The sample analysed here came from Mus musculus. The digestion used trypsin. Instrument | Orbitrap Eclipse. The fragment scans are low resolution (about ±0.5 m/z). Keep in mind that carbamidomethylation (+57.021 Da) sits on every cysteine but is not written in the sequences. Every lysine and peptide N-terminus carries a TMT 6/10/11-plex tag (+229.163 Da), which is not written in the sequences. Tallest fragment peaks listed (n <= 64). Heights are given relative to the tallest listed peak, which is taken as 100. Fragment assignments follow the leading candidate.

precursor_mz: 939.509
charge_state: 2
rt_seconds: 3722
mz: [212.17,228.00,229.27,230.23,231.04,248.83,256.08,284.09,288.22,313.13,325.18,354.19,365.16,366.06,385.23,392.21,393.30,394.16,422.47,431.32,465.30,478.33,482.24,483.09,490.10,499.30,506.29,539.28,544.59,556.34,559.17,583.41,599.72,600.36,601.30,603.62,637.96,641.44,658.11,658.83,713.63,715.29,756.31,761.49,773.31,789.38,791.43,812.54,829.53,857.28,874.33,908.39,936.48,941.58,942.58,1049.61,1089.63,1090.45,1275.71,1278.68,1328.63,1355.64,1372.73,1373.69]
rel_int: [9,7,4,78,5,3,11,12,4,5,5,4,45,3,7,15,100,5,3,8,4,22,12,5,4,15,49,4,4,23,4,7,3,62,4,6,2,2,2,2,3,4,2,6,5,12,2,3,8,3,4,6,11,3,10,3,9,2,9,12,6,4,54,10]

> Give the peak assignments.
288.22	y2 +IR
499.30	y4 +PN
600.36	y5 +T
829.53	y7 +ND
942.58	y8 +L
1089.63	y9 +F
1275.71	y10 +W
1372.73	y11 +P
393.30	b1 +Y
506.29	b2 +L
789.38	b4 +PW
936.48	b5 +F
1049.61	b6 +L
1278.68	b8 +ND
385.23	y3-NH3
482.24	y4-NH3
583.41	y5-NH3
1355.64	y11-NH3
365.16	a1
478.33	a2
761.49	a4
394.16	b1 M+1
483.09	y4-NH3 M+1
601.30	y5 M+1
1090.45	y9 M+1
1373.69	y11 M+1

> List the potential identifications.
#1 YLPWFLNDTPNIR | 99%

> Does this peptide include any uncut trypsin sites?
There are none.

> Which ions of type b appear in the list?
b1, b2, b4, b5, b6 and b8.

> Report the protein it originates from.
NPC1-like intracellular cholesterol transporter 1 (Npc1l1, Q6T3U4), residues 1012 to 1024.